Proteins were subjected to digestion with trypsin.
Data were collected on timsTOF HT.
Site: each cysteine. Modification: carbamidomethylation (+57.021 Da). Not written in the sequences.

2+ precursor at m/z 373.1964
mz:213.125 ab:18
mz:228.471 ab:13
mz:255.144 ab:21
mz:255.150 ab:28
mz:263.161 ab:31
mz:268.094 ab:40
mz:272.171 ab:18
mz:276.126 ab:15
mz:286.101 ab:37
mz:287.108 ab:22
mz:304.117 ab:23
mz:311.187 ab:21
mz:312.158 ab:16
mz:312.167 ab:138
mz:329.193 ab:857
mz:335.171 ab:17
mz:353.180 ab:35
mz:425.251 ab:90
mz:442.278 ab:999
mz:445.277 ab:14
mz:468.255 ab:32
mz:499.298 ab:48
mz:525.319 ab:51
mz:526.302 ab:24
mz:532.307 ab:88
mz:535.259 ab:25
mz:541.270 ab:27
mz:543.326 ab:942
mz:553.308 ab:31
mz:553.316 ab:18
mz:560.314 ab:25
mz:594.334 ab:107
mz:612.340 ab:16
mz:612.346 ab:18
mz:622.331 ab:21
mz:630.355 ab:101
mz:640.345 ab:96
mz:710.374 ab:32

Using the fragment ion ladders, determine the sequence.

Charge 2+ and m/z 373.1964 put the neutral mass of the precursor at 744.378 Da.

y series, reading in from the C-terminus, initial value water plus a proton (19.018):
y2 272.171: +253.153 = perhaps P + R (order unknown)
y3 329.193: +57.022 = G
y4 442.278: +113.085 = L/I
y5 543.326: +101.048 = T
y6 630.355: +87.029 = S
MH+ exceeds the last y ion by 115.03, corresponding to D

Putting the steps together: DSTLG[253.153]. This is not a full sequence. L = Leu or Ile.

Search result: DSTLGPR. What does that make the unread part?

PR weighs 253.154, for the gap of 253.153.
Calculated mass 744.377 Da; observed 744.378 Da.

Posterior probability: 99%
Identified fragments:
213.125  y4-NH3(2+)
255.144  y2-NH3
263.161  y5-H2O(2+)
272.171  y2
286.101  b3-H2O
304.117  b3
312.167  y3-NH3
329.193  y3
425.251  y4-NH3
442.278  y4
525.319  y5-H2O
526.302  y5-NH3
543.326  y5
612.346  y6-H2O
630.355  y6